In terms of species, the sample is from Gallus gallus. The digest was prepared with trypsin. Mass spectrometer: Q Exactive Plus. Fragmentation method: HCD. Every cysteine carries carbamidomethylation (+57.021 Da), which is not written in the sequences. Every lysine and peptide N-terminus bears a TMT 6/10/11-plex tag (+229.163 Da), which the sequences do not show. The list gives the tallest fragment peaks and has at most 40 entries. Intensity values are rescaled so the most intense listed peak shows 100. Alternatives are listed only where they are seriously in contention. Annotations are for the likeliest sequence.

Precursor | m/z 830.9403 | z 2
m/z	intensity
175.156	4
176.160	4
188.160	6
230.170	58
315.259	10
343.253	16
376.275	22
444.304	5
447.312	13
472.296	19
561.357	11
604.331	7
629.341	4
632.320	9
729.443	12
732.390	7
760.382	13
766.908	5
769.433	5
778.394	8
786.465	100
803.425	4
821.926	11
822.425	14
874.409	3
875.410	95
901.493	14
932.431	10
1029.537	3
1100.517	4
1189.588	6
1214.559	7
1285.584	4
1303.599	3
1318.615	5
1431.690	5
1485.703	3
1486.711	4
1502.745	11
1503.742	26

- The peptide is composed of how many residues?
  Number of residues: 11.

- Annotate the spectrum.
  230.170 = cleaved tag, 315.259 = a1, 343.253 = b1, 376.275 = y1, 444.304 = a2, 447.312 = y2, 472.296 = b2, 561.357 = y3, 604.331 = a3, 632.320 = b3, 729.443 = y5, 732.390 = a4, 760.382 = b4, 769.433 = y6-17, 786.465 = y6, 821.926 = precursor-18^2, 822.425 = precursor-17^2, 875.410 = b5, 901.493 = y7, 932.431 = b6, 1029.537 = y8, 1100.517 = b8, 1189.588 = y9, 1214.559 = b9, 1285.584 = b10, 1318.615 = y10

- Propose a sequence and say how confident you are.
  LECQN(+0.98)GPANAK
Posterior probability: 0.99

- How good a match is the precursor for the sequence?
  The theoretical m/z is 830.9401, which gives an error of +0.3 ppm.

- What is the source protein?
  RRP1B protein (RCJMB04_2g2, Q5F481), residues 497 to 507 (other genes whose proteins hold it: 1).

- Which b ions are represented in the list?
  b1, b2, b3, b4, b5, b6, b8, b9 and b10.